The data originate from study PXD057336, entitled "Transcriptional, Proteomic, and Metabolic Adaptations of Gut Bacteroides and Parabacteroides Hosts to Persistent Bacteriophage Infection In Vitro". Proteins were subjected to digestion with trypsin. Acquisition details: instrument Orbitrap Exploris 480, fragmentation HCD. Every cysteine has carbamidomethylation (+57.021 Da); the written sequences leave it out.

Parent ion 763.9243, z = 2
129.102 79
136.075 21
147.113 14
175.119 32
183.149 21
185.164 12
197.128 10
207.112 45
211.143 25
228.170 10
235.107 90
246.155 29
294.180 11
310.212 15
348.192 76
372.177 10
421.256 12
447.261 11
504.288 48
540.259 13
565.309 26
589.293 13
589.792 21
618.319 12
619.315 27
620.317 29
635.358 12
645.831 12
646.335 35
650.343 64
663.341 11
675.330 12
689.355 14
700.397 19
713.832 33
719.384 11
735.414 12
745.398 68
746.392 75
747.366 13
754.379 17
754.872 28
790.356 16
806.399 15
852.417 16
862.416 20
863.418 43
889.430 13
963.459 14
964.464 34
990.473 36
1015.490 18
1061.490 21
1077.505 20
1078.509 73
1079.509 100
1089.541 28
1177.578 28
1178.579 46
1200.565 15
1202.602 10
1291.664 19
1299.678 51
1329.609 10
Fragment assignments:
147.113	y1 +K
675.330	y6
790.356	y7 +D
889.430	y8 +V
990.473	y9 +T
1089.541	y10 +V
1299.678	y12 +PL
650.343	y12^2+
228.170	b2 +KV
129.102	y1-H2O
211.143	b2-NH3
Ranked matches: {"KVPLVTVDGEDNIK": "secure, 99%"}
Modified residues: none | Molecular formula: C67H115N17O23 | Backbone bonds with an ion: 7 of 13 | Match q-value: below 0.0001 | Stretches of unproven order: K1-V2, P3-L4, G9-I13